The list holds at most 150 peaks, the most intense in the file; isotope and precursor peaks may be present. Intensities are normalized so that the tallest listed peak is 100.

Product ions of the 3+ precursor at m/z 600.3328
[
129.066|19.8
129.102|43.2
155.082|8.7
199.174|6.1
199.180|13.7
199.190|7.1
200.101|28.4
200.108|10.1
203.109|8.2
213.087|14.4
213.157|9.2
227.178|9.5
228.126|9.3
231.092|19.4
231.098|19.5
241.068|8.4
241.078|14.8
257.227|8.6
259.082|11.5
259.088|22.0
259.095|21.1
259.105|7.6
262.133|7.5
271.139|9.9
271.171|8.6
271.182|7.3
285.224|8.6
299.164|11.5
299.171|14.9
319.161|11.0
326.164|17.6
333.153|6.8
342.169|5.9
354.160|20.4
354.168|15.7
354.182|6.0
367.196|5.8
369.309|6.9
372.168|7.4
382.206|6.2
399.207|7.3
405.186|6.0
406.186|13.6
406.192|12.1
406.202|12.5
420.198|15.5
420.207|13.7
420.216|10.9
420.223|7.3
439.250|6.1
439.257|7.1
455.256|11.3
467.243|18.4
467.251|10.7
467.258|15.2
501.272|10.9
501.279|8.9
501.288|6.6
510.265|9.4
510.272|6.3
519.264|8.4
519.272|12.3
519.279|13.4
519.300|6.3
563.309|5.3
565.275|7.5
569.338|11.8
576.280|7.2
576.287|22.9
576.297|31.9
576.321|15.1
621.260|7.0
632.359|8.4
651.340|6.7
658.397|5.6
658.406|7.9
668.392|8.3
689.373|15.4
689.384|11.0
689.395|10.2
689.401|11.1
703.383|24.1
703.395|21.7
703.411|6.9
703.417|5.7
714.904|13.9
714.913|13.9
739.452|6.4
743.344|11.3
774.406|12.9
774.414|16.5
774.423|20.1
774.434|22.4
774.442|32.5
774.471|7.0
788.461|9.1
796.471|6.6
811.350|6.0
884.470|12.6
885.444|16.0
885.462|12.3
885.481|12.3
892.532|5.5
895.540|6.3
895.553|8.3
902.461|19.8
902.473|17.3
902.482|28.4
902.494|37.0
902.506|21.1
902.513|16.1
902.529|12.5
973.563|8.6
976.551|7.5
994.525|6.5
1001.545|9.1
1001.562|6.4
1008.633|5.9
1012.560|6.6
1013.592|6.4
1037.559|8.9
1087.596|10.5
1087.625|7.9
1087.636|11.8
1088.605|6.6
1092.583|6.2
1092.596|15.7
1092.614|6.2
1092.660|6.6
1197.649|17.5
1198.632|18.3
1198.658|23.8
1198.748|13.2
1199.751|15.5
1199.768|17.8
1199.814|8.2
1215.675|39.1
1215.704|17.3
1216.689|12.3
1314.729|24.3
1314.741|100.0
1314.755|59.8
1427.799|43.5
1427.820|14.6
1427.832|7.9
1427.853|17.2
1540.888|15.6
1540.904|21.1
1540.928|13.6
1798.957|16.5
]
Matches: {"EEIIVQNGKVIGVKSEG": "very high"}
Modified residues: none | Monoisotopic mass: 1797.9836 Da | Explained intensity: 23% | Cleavages seen: 11 of 16 | Organism: Homo sapiens | Neutral mass: 1797.977 Da | Stretches of unproven order: G8-K9, K14-G17
Matched peaks:
| m/z | ion |
|---|---|
| 1314.74 | y_13 |
| 1215.68 | y_12 |
| 576.30 | y_6 |
| 1198.66 | y_12-H2O+i |
| 1540.90 | y_15 |
| 259.10 | b_2 |
| 231.10 | a_2 |
| 1198.63 | y_12-NH3 |
| 1197.65 | y_12-H2O |
| 1092.60 | b_10-H2O |
| 354.17 | b_3-H2O |
| 241.08 | b_2-H2O |
| 1427.82 | y_14 |
| 420.21 | y_4 |
| 519.28 | y_5 |
| 1216.69 | y_12+i |
| 689.38 | y_7 |
| 501.27 | y_5-H2O |
| 467.25 | b_4-H2O |
| 1087.60 | y_11 |
| 788.46 | y_8 |
| 973.56 | y_10 |
| 632.36 | b_12-NH3²⁺ |
| 1088.61 | y_11+i |
| 994.53 | b_9-NH3 |

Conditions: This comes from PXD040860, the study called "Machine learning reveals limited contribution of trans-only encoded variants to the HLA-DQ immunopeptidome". Derived from Homo sapiens. The sample: run type: fraction series; strain: IHW09043; material: HLA-homozygous B lymphoblastoid cells; medium: RPMI with 15% fetal bovine serum and sodium pyruvate; extract: HLA-DQ-bound peptides (SPVL3 antibody affinity eluate); fraction: RP-HPLC fraction 19. These are peptides measured without any protease digest. Spectrometer: TripleTOF 5600.